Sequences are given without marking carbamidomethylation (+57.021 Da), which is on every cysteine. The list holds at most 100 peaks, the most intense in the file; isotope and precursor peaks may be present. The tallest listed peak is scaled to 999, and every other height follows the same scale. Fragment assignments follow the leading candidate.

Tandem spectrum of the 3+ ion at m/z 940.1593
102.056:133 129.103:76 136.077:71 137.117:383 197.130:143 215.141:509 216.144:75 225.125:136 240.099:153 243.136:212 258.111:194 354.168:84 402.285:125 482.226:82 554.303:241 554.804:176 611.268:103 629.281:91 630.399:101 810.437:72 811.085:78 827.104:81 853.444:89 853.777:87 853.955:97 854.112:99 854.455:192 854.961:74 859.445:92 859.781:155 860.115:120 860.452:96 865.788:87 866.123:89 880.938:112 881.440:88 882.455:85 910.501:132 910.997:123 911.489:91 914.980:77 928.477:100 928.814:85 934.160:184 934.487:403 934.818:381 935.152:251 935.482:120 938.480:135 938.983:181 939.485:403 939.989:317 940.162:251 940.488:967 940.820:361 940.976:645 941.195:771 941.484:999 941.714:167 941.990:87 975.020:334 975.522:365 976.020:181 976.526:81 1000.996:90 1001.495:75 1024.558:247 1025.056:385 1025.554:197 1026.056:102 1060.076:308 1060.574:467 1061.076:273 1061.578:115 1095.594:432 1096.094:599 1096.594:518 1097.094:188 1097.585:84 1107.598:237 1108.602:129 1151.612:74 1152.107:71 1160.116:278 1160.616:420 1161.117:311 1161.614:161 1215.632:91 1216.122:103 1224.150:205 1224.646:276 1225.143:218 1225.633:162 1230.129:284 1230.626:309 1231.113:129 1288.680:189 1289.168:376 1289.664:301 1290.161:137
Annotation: 402.285 [y3 +RVK], 630.399 [y5 +LD], 1107.598 [y9], 554.303 [y9^2], 810.437 [y13^2], 910.501 [y15^2 +LS], 975.020 [y16^2 +E], 1024.558 [y17^2 +V], 1060.076 [y18^2 +A], 1095.594 [y19^2 +A], 1160.116 [y20^2 +E], 1224.150 [y21^2 +Q], 1288.680 [y22^2 +E], 859.445 [y22^3], 243.136 [b2 +EI], 629.281 [b5 +EQE], 129.103 [y1-18], 1151.612 [y20-17^2], 1215.632 [y21-17^2], 225.125 [b2-18], 354.168 [b3-18], 482.226 [b4-18], 611.268 [b5-18], 102.056 [a1], 215.141 [a2], 934.160 [precursor-18^3], 934.487 [precursor-17^3], 940.162 [precursor^3], 240.099 [int. EQ-18], 258.111 [int. EQ], 216.144 [a2 M+1], 554.804 [y9^2 M+1], 859.781 [y22^3 M+1], 860.115 [y22^3 M+2], 860.452 [y22^3 M+3], 910.997 [y15^2 M+1], 934.818 [precursor-17^3 M+1], 935.152 [precursor-17^3 M+2], 935.482 [precursor-17^3 M+3], 975.522 [y16^2 M+1], 976.020 [y16^2 M+2], 976.526 [y16^2 M+3], 1025.056 [y17^2 M+1], 1025.554 [y17^2 M+2], 1026.056 [y17^2 M+3], 1060.574 [y18^2 M+1], 1061.076 [y18^2 M+2], 1061.578 [y18^2 M+3], 1096.094 [y19^2 M+1], 1096.594 [y19^2 M+2], 1097.094 [y19^2 M+3], 1108.602 [y9 M+1], 1152.107 [y20-17^2 M+1], 1160.616 [y20^2 M+1], 1161.117 [y20^2 M+2], 1161.614 [y20^2 M+3], 1224.646 [y21^2 M+1], 1225.143 [y21^2 M+2]
Proposed peptide: EIEQEAAVELSQLRDPQHDLDRVK - 90%
Theoretical neutral mass: 2817.4257 Da; Precursor error: +10.8 ppm; Share of listed intensity explained: 57%; Bond coverage: 12 of 23; Observed mass: 2817.456 Da; Order taken from the database: E1-I2, L10-S11, Q12-D15, P16-D19, L20-D21, R22-K24

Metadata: Sampled organism(s): Homo sapiens. Conditions of this sample: extract: whole proteome; method: triplex SILAC (light/medium/heavy), basic reversed-phase fractionation, Q Exactive; silac mix: light DMSO, medium lenalidomide 1 uM, heavy lenalidomide 10 uM; fraction: 18. Digestion enzyme: trypsin. Note that fragmentation was by HCD.